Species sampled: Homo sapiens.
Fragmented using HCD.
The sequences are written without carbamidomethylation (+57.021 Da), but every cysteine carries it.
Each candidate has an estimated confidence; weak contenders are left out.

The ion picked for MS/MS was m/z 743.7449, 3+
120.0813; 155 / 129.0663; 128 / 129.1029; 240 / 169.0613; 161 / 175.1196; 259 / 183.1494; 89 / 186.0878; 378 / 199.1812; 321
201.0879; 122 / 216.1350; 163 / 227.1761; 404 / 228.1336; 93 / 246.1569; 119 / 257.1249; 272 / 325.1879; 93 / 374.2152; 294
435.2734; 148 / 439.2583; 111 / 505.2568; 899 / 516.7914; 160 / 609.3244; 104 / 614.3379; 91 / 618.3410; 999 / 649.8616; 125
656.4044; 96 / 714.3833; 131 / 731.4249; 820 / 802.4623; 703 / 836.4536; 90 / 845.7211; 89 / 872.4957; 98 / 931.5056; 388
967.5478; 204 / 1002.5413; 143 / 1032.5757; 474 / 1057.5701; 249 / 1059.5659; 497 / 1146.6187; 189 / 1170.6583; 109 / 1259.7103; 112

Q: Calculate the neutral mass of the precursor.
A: Computed: 2228.213 Da. Method: (m/z − 1.00728) × 3.

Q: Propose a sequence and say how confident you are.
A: GQAFSKPILDLGAEALIMQAR - 0.99

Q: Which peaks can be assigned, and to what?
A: y1 at 175.1196; y2 at 246.1569; y3 at 374.2152; y4 at 505.2568; y5 at 618.3410; y6 at 731.4249; y7 at 802.4623; y8 at 931.5056; y9 at 1002.5413; y10 at 1059.5659; b2 at 186.0878; b3 at 257.1249; b10 at 1057.5701; b11 at 1170.6583; b12^2+ at 614.3379; b13^2+ at 649.8616; b14^2+ at 714.3833; b2-17 at 169.0613; int. GA at 129.0663; int. IL-28 at 199.1812; int. AE at 201.0879; int. SK at 216.1350; int. IL at 227.1761; int. PILD at 439.2583; immonium F at 120.0813

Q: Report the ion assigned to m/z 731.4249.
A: The peak at m/z 731.4249 comes from y6, that is, the last 6 residues (LIMQAR), charge 1+.